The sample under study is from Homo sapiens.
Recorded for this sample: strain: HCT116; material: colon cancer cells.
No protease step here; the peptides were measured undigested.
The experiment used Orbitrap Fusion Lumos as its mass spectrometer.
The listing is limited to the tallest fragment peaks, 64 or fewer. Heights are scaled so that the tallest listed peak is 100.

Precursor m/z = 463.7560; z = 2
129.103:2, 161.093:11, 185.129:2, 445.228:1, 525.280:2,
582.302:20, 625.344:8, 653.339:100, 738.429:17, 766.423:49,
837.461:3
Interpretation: REAPAGALAA
Posterior probability: 90%
Also possible: RNVPDALAA (prob. 5%)
Mods: none | Monoisotopic mass: 925.4981 Da | Precursor mass error: -0.7 ppm | Matched intensity: 99% | Cleavages seen: 5 of 9 | Protein match: Deoxyhypusine synthase (DHPS, P49366) | Position in protein: 7-16 | Species: Homo sapiens | Observed mass: 925.497 Da | Order not fixed by the main ion series: R1-A5
Ion assignments, assuming the first: {"161.093": "y(2)+", "185.129": "internal-AL", "525.280": "b(5)+", "582.302": "b(6)+", "625.344": "a(7)+", "653.339": "b(7)+", "738.429": "a(8)+", "766.423": "b(8)+", "837.461": "b(9)+"}